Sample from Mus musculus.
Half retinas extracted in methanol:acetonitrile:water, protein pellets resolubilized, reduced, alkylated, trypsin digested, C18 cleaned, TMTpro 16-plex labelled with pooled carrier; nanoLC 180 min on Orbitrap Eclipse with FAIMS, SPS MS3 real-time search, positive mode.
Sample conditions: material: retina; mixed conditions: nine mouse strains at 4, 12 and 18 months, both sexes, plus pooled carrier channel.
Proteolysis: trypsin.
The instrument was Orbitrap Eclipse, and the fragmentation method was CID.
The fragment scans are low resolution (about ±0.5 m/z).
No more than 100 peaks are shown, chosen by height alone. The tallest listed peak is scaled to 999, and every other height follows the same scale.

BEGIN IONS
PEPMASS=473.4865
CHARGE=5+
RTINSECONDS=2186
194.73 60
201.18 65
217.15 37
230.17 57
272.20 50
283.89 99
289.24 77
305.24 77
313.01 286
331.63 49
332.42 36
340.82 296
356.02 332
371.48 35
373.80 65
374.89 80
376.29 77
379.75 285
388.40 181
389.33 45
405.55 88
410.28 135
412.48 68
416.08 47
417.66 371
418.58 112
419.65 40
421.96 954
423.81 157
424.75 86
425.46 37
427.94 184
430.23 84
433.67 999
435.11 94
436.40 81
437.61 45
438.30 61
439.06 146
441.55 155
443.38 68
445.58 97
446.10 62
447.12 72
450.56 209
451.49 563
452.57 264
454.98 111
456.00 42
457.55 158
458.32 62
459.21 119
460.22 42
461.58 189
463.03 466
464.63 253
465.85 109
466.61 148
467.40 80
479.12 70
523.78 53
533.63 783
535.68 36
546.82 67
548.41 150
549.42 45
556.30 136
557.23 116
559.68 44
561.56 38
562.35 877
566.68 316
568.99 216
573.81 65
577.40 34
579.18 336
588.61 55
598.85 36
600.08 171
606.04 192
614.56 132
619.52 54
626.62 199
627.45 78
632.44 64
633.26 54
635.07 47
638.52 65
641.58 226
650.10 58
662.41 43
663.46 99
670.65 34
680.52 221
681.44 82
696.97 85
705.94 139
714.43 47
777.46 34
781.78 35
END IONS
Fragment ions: y1+ = 451.49; y2+ = 566.68; y3+ = 680.52; y5++ = 614.56; b4++ = 533.63; b5++ = 568.99; b6++ = 626.62; b7+++ = 562.35; a1+ = 405.55; b2++ or b1+ = 433.67; y3+ iso1 = 681.44
Best candidate: (tmtpro)-QK(tmtpro)AEADK(tmtpro)NDK(tmtpro) (prob. 99%)
Chemical formula: C78[13C]28H179N19[15N]8O31 | Theoretical neutral mass: 2362.3962 Da | Share of listed intensity explained: 30% | Bonds covered: 6 of 9 | Measured neutral mass: 2362.396 Da